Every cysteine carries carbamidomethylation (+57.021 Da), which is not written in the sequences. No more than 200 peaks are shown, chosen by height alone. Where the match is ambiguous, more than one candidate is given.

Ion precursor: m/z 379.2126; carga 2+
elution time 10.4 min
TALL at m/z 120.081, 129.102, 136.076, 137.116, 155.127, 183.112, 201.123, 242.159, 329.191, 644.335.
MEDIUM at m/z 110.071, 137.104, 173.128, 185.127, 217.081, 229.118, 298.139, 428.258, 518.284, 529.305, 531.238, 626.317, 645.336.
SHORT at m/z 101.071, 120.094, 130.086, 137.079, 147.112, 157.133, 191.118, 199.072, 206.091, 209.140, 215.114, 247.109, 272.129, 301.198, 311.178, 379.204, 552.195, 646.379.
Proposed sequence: LDTVSSK[Label:13C(6)15N(2)]
Match confidence: very high, 99%
Chemical formula: C25[13C]6H56N6[15N]2O13; Intensity explained: 50%; Cleavages seen: 6 of 6; Protein: DNA repair protein RAD50 (RAD50, Q92878); Protein positions: 839-845; Organism: Homo sapiens; Neutral mass: 756.411 Da; Order not fixed by the main ion series: none
Fragment matches: 137.12 y1-H2O; 155.13 y1; 199.07 int. DT-H2O; 201.12 a2; 217.08 int. DT; 229.12 b2; 242.16 y2; 311.18 y3-H2O; 329.19 y3; 428.26 y4; 529.31 y5; 626.32 y6-H2O; 644.34 y6; 645.34 y6 isotope

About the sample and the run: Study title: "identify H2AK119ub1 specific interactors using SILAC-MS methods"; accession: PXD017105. The sample is from Homo sapiens. Sample details: strain: HEK293T; material: nuclear extract pull-down; extract: mononucleosome pull-down, in-gel digest; bait: H2AK119ub1 mononucleosome and unmodified H2A mononucleosome mixed. Digested with trypsin. Which instrument and fragmentation? Q Exactive and HCD.